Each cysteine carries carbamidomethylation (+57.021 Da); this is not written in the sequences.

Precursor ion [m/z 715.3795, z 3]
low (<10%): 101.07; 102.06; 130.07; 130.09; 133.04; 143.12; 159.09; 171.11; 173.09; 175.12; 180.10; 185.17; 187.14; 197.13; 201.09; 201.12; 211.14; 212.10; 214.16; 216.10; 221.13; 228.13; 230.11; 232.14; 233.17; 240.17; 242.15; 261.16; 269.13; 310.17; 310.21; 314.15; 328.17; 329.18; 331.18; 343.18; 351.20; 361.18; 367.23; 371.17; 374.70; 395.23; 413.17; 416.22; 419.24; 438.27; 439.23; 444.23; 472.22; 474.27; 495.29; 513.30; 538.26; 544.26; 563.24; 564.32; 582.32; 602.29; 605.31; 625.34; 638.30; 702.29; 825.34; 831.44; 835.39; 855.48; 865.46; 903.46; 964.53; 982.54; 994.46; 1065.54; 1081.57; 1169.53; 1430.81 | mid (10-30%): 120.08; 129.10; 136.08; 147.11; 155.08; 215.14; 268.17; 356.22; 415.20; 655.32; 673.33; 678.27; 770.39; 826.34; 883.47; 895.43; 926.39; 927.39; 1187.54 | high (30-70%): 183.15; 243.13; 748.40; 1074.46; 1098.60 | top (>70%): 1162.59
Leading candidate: QIGITCPIVPGIM[+15.9949]PINNYK, probability 0.70; QLGITCPIVPGIM[+15.9949]PINNYK, probability 0.30
These differ only by I and L, which have the same mass.
Measured neutral mass: 2143.117 Da
Annotated peaks for the first candidate: 101.07 a1 | 129.10 y1-H2O | 130.09 y1-NH3 | 133.04 immonium C(cam) | 136.08 immonium Y | 147.11 y1 | 214.16 a2 | 242.15 b2 | 268.17 internal PGI | 310.17 y2 | 310.21 internal PIV | 367.23 internal IVPG | 371.17 internal CPI | 374.70 y6++ | 395.23 b4-NH3 | 415.20 internal PGIM[+15.9949] | 439.23 internal PINN | 472.22 internal ITCP | 495.29 b5-H2O | 513.30 b5 | 538.26 y4 | 602.29 internal PINNY | 625.34 internal PGIM[+15.9949]PI | 655.32 b6-H2O | 673.33 b6 | 748.40 y6 | 770.39 b7 | 831.44 y7-CH4SO | 855.48 a8 | 865.46 b8-H2O | 883.47 b8 | 895.43 y7 | 964.53 b9-H2O | 982.54 b9 | 1065.54 y9 | 1098.60 y10-CH4SO | 1162.59 y10

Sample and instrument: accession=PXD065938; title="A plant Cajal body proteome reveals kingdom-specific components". Sample species: Nicotiana benthamiana. The sample: material: leaf; extract: streptavidin-enriched biotinylated proteins; treatment: biotin labelling; method: Q Exactive HF, top7; pooled peak list. The sample was digested using trypsin. Fragments with a clear isotope pattern were recalculated as singly charged ions.